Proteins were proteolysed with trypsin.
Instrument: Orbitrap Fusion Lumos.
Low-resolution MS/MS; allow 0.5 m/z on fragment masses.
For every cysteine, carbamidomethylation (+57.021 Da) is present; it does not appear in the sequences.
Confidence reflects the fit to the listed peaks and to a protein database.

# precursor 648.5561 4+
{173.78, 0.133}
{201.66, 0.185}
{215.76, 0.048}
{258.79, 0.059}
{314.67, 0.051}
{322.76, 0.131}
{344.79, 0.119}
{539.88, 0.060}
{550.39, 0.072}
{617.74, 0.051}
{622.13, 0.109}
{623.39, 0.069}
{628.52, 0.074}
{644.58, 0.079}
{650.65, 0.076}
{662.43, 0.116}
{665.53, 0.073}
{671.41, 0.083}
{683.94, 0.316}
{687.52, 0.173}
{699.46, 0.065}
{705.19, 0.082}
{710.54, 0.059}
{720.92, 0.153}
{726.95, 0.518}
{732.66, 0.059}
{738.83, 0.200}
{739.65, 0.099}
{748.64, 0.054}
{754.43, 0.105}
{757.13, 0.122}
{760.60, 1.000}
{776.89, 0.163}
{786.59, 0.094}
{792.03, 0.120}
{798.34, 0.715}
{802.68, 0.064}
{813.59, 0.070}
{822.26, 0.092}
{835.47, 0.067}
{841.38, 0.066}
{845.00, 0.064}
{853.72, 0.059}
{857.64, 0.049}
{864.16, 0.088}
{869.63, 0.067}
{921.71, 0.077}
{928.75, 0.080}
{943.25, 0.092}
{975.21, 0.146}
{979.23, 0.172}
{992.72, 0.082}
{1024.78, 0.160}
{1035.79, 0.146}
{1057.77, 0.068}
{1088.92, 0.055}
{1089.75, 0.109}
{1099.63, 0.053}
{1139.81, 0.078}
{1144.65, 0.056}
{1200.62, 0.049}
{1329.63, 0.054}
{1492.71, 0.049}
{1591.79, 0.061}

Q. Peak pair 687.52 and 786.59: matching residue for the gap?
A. A gap of 99.07 fits valine (V), residue mass 99.07.

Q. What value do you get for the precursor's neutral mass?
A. It is 2590.195 Da, since (m/z − 1.00728) × 4 gives that value.

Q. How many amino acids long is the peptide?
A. The peptide is 22 residues long.

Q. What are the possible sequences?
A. AELTEVNEGRGIEDEYVHLDM(+15.99)R
How sure: 99%

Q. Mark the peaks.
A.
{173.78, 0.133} unassigned
{201.66, 0.185} unassigned
{215.76, 0.048} unassigned
{258.79, 0.059} unassigned
{314.67, 0.051} unassigned
{322.76, 0.131} unassigned
{344.79, 0.119} unassigned
{539.88, 0.060} y8++
{550.39, 0.072} unassigned
{617.74, 0.051} unassigned
{622.13, 0.109} unassigned
{623.39, 0.069} unassigned
{628.52, 0.074} unassigned
{644.58, 0.079} unassigned
{650.65, 0.076} y16+++
{662.43, 0.116} unassigned
{665.53, 0.073} unassigned
{671.41, 0.083} unassigned
{683.94, 0.316} unassigned
{687.52, 0.173} y5
{699.46, 0.065} unassigned
{705.19, 0.082} unassigned
{710.54, 0.059} unassigned
{720.92, 0.153} unassigned
{726.95, 0.518} unassigned
{732.66, 0.059} unassigned
{738.83, 0.200} unassigned
{739.65, 0.099} unassigned
{748.64, 0.054} b14-H2O++
{754.43, 0.105} unassigned
{757.13, 0.122} unassigned
{760.60, 1.000} unassigned
{776.89, 0.163} unassigned
{786.59, 0.094} y6
{792.03, 0.120} y20-H2O+++
{798.34, 0.715} unassigned
{802.68, 0.064} unassigned
{813.59, 0.070} unassigned
{822.26, 0.092} b15++
{835.47, 0.067} unassigned
{841.38, 0.066} unassigned
{845.00, 0.064} unassigned
{853.72, 0.059} y14++
{857.64, 0.049} unassigned
{864.16, 0.088} unassigned
{869.63, 0.067} b8-NH3
{921.71, 0.077} unassigned
{928.75, 0.080} unassigned
{943.25, 0.092} unassigned
{975.21, 0.146} y16++
{979.23, 0.172} unassigned
{992.72, 0.082} unassigned
{1024.78, 0.160} y17++
{1035.79, 0.146} unassigned
{1057.77, 0.068} unassigned
{1088.92, 0.055} unassigned
{1089.75, 0.109} unassigned
{1099.63, 0.053} b10
{1139.81, 0.078} unassigned
{1144.65, 0.056} unassigned
{1200.62, 0.049} unassigned
{1329.63, 0.054} unassigned
{1492.71, 0.049} y12
{1591.79, 0.061} unassigned

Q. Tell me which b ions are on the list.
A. b10 and b15.

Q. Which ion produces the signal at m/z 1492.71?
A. The m/z 1492.71 peak is y12, meaning the last 12 residues (GIEDEYVHLDMR), charge 1+.

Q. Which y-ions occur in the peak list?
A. y5, y6, y8, y12, y14, y16 and y17.